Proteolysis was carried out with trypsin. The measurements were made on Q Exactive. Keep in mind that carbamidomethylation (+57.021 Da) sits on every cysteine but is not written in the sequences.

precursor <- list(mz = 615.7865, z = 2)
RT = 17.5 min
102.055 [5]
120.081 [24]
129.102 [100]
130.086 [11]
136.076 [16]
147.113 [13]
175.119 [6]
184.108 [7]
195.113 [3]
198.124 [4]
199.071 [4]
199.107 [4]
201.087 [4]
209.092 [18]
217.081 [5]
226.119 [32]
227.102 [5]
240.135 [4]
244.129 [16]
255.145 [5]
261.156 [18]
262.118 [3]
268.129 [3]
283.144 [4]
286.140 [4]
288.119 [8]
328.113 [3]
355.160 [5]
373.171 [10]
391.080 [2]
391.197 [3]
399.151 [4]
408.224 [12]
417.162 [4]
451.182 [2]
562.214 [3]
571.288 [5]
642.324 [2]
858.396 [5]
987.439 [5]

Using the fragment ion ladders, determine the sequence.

The precursor, m/z 615.7865 with charge state 2+, has neutral mass 1229.558 Da.

y series read C-terminus first; origin at water plus a proton (19.018):
y1 147.113: +128.095 = K
y2 261.156: +114.043 = N
y3 408.224: +147.068 = F
y4 571.288: +163.064 = Y
y5 642.324: +71.036 = A
y7 858.396: +216.072 = a gap (could be D + T, or E + S, in either order)
y8 987.439: +129.043 = E
The last y ion falls 243.13 short of MH+, which corresponds to a gap (could be D + K, or R + S, in either order)

For the b series, read from the N-terminus and start from a proton (1.007):
b2 244.129: +243.122 = a gap (could be D + K, or R + S, in either order)
b3 373.171: +129.042 = E

These steps get as far as [gap 243.122]E[gap 216.072]AYFNK, leaving the gaps open.

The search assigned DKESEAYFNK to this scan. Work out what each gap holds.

243.122: DK, 243.122 by calculation
216.072: SE, 216.075 by calculation
Whole peptide: calculated 1229.556 Da, measured 1229.558.

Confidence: 99%
Peak assignments:
* 147.113 = y1
* 261.156 = y2
* 408.224 = y3
* 571.288 = y4
* 642.324 = y5
* 858.396 = y7
* 987.439 = y8
* 244.129 = b2
* 373.171 = b3
* 129.102 = y1-H2O
* 130.086 = y1-NH3
* 391.197 = y3-NH3
* 226.119 = b2-H2O
* 227.102 = b2-NH3
* 355.160 = b3-H2O
* 199.071 = internal ES-H2O
* 201.087 = internal EA
* 217.081 = internal ES
* 262.118 = internal FN
* 288.119 = internal SEA
* 417.162 = internal ESEA
* 451.182 = internal SEAY
* 102.055 = imm E
* 120.081 = imm F
* 136.076 = imm Y